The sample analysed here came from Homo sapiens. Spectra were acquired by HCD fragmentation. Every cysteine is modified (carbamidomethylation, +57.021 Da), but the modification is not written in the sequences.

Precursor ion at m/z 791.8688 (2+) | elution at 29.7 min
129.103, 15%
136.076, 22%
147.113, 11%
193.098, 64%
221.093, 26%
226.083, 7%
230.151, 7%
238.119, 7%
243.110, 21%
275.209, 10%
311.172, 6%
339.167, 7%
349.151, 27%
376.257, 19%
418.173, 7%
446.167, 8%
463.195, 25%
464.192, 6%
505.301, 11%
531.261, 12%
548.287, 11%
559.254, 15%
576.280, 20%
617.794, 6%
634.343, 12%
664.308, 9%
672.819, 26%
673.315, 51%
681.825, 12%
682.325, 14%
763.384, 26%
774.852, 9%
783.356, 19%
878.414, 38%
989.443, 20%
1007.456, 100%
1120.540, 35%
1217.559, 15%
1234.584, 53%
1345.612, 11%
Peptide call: GYQNIEDEEETKK
Match probability: 99%
Chemical formula: C66H103N17O28
Calculated mass: 1581.7158 Da
Precursor mass error: +4.5 ppm
Matched intensity: 91%
Bond coverage: 11 of 12
Order not shown by the fragments: G1-Y2
Labelled peaks:
y(1)-H2O 129.103
imm(Y) 136.076
y(1) 147.113
a(2) 193.098
b(2) 221.093
int. TK 230.151
int. QN 243.110
y(2) 275.209
b(3) 349.151
y(3) 376.257
b(4)-NH3 446.167
b(4) 463.195
y(4) 505.301
a(5) 548.287
b(5)-NH3 559.254
b(5) 576.280
y(10)++ 617.794
y(5) 634.343
y(11)-H2O++ 672.819
y(11)-NH3++ 673.315
y(11)++ 681.825
y(11)++ iso1 682.325
y(6) 763.384
prec-NH3++ 783.356
y(7) 878.414
y(8)-H2O 989.443
y(8) 1007.456
y(9) 1120.540
y(10)-NH3 1217.559
y(10) 1234.584
y(11)-NH3 1345.612